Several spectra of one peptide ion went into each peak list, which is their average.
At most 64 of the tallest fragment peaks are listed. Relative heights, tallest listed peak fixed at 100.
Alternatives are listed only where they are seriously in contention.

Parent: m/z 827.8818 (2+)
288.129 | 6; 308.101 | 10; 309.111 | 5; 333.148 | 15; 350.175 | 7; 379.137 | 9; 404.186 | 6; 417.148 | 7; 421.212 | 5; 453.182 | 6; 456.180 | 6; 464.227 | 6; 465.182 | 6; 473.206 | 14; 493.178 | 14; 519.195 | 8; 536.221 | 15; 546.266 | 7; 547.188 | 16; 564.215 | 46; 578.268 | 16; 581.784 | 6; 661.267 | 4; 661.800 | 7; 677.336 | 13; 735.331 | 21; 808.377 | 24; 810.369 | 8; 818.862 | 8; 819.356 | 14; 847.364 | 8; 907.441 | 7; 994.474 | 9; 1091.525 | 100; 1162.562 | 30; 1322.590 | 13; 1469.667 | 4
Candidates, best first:
#1 GQFC[Carbamidomethyl]APSVMVNSTEK 99%
Modified residues: carbamidomethylation on C4
Calculated mass: 1653.7491 Da
Matched intensity: 85%
Interpreted peaks: int FC[Carbamidomethyl] 308.10; b(3) 333.15; int FC[Carbamidomethyl]A 379.14; y(4) 464.23; a(4) 465.18; b(4) 493.18; a(5) 536.22; y(10)^2 546.27; b(5)-NH3 547.19; b(5) 564.22; y(5) 578.27; y(11)^2 581.78; b(6) 661.27; y(12)^2 661.80; y(6) 677.34; y(13)^2 735.33; y(7) 808.38; prec-H2O^2 818.86; prec-NH3^2 819.36; b(8) 847.36; y(8) 907.44; y(9) 994.47; y(10) 1091.53; y(11) 1162.56; y(12) 1322.59; y(13) 1469.67

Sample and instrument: Biological source: Zea mays. The technique used to fragment the peptides was CID.